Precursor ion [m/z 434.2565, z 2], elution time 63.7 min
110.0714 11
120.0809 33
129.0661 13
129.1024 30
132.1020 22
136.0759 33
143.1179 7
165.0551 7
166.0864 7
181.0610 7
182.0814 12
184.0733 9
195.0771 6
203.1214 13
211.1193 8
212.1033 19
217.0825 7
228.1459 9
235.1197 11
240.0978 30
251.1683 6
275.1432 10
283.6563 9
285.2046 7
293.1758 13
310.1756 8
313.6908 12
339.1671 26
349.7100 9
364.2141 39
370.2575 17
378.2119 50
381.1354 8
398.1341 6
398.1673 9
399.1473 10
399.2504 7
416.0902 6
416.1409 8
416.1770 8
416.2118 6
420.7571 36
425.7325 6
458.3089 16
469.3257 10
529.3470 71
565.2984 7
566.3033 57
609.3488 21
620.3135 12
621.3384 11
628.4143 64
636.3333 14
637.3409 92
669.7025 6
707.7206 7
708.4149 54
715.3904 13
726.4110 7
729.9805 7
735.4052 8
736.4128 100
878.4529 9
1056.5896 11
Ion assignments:
736.4128: b7
637.3409: b6
529.3470: y5
628.4143: y6
566.3033: b5
708.4149: a7
240.0978: b2
339.1671: b3
132.1020: y1
609.3488: a6
212.1033: a2
458.3089: y4
620.3135: b6-NH3
275.1432: b5-NH3(2+)
283.6563: b5(2+)
228.1459: AR internal
Putative IDs: {"(pyro)-QQVARAVL": "99%"}
Molecular formula: C38H66N12O11 | Calculated mass: 866.4974 Da | Bond coverage: 6 of 7 | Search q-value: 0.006 | From protein: Basement membrane-specific heparan sulfate proteoglycan core protein (HSPG2, P98160) | Taxon: Homo sapiens

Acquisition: Source organism: Homo sapiens. Sample conditions: material: primary tumor tissue (colon); clinical group: colorectal adenocarcinoma; extract: HLA class I peptides (W6/32 immunoprecipitation). Keep in mind that nobody digested this sample with a protease before measuring it. Acquired on Orbitrap Ascend.